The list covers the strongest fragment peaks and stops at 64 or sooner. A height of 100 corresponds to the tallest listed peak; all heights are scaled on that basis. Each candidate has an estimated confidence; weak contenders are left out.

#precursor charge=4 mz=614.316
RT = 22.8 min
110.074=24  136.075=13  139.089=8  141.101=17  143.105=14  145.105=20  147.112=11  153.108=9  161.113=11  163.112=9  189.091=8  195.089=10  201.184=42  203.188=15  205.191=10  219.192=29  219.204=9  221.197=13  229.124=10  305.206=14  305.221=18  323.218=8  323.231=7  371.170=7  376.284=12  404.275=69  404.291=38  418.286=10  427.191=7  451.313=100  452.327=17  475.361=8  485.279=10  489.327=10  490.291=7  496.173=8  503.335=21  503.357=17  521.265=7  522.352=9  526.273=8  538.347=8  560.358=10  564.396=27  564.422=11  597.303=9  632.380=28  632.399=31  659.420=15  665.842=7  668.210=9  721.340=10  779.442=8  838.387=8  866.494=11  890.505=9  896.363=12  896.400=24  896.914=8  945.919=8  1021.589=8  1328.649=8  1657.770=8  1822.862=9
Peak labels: 451.313 y1+, 404.275 b1+, 632.399 b3+, 564.396 y2+, 896.400 b14++, 110.074 imm H, 503.357 b2+, 376.284 a1+, 866.494 b5+, 1822.862 y14+, 890.505 y5-NH3+, 779.442 b4+, 1021.589 y7+, 1657.770 y13-H2O+, 475.361 a2+, 838.387 y13++, 945.919 b15++, 665.842 y10++
Putative IDs: {"[iTRAQ8plex]-VVEFSEEN[Deamidated]GHGGEDVLK[iTRAQ8plex]": "90%"}
Matched intensity: 40%; Backbone bonds with an ion: 10 of 16; Measured neutral mass: 2453.235 Da; Order not fixed by the main ion series: N8-H10, G11-D14

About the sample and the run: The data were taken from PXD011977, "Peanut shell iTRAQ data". Organism(s): Arachis hypogaea. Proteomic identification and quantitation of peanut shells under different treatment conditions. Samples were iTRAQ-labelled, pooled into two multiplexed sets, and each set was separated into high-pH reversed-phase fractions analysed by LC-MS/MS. Peptides were generated by digestion with trypsin. Recorded on TripleTOF 5600.